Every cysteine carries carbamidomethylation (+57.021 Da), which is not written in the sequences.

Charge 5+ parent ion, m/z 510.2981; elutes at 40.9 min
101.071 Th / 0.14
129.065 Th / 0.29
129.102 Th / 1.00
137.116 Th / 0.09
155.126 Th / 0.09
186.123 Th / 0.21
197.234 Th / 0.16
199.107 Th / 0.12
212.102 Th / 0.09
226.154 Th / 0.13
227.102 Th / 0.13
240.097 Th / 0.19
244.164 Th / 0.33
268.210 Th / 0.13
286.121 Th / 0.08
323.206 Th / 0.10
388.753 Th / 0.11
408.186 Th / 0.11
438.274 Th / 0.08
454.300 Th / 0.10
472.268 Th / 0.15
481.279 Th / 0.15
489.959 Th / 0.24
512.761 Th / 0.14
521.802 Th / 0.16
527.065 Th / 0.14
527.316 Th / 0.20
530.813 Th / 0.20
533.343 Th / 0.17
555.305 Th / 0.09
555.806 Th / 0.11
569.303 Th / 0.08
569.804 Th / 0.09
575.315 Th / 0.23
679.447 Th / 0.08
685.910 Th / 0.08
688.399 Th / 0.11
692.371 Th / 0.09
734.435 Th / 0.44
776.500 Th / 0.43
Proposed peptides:
#1 EQGKPEGIIKPPLQQQPPKPIPK, probability 90%
Modifications: none
Molecular formula: C117H195N31O32
Precursor error: -1.7 ppm
Share of listed intensity explained: 51%
Protein: Protein piccolo (PCLO, Q9Y6V0)
Residues: 199-221
Residues whose order the peaks leave open: E1-K10, P12-Q16, P18-K19, P20-I21, P22-K23
Identified fragments:
129.102 → y1-H2O+
734.435 → y13++
776.500 → y7+
244.164 → y2+
489.959 → y13+++
240.097 → b2-H2O+
533.343 → internal-PPKPI
101.071 → imm. Q
226.154 → y2-H2O+
388.753 → y7++
323.206 → internal-KPP
454.300 → y4+
692.371 → internal-PPLQQQ
679.447 → y6+
685.910 → y12++

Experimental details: Organism(s): Homo sapiens. Recorded for this sample: strain: HEK293; material: cells; method: SILAC labelling; fraction: 04. Cleaved with trypsin. Fragmentation | HCD.